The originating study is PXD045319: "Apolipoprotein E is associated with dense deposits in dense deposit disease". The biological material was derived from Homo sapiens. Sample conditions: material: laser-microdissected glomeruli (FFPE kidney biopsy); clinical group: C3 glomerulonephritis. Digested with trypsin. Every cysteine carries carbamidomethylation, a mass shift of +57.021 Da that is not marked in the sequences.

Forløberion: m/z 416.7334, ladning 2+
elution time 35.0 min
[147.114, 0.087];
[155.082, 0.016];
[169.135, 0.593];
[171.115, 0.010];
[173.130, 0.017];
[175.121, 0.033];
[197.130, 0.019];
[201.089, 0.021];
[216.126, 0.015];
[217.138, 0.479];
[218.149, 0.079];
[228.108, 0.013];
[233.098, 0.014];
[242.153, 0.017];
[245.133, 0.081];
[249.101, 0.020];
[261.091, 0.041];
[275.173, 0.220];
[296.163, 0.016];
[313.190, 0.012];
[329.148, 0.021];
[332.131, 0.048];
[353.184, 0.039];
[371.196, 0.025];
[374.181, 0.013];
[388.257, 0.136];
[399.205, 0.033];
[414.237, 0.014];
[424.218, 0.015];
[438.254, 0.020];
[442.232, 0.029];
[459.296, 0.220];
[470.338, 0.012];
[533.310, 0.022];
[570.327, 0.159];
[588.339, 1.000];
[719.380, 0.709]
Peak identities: y1 = 147.114, y2 = 218.149, y3 = 275.173, y4 = 388.257, y5 = 459.296, y6 = 588.339, y7 = 719.380, b2 = 245.133, b3 = 374.181, y6-H2O = 570.327, a2 = 217.138, int(LG) = 171.115, int(EA) = 201.089, int(ME-CO) = 233.098, int(ALG) = 242.153, int(ME) = 261.091, int(ALGA) = 313.190, int(MEA) = 332.131, int(EALG) = 371.196
Likeliest peptide: LMEALGAK
Match probability: 0.99
Modified residues: none
Theoretical neutral mass: 831.4524 Da
Precursor mass error: -0.2 ppm
Intensity explained: 78%
Cleavages seen: 7 of 7
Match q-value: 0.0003
Protein: Renin (REN, P00797)
Precursor neutral mass: 831.452 Da
Stretches of unproven order: none